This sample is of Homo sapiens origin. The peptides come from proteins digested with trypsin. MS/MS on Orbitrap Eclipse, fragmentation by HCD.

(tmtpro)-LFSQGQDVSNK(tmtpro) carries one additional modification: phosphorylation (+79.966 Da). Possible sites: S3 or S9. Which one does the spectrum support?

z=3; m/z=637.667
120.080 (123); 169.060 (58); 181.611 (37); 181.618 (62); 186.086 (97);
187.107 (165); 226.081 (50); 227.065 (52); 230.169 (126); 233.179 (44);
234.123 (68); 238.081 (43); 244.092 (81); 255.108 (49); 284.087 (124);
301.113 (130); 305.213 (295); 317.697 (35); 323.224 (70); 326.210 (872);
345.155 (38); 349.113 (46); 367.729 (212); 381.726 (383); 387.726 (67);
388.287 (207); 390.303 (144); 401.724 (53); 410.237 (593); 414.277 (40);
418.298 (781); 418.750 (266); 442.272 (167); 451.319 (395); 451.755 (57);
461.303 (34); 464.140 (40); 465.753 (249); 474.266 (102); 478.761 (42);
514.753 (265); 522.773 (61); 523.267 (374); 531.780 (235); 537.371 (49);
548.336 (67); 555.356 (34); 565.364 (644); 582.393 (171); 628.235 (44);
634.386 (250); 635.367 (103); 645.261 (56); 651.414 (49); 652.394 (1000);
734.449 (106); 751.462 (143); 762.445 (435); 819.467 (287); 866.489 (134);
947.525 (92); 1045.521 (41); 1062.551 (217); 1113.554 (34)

Agreement with y4 at 751.462 and y5 at 866.489 is found for S3 but not for S9. Localized to S3: (tmtpro)-LFS(ph)QGQDVSNK(tmtpro).

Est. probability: 99%
Peak labels: 451.319 y1 +K(tmtpro); 652.394 y3 +SN; 751.462 y4 +V; 866.489 y5 +D; 418.298 b1 +(tmtpro)-L; 565.364 b2 +F; 548.336 y2-NH3; 635.367 y3-NH3; 317.697 y3-H2O^2; 634.386 b3-H3PO4; 762.445 b4-H3PO4; 819.467 b5-H3PO4; 947.525 b6-H3PO4; 1062.551 b7-H3PO4; 390.303 a1; 537.371 a2; 186.086 int. QG; 187.107 int. VS; 244.092 int. QD; 301.113 int. GQD; 120.080 imm(F); 305.213 intact tag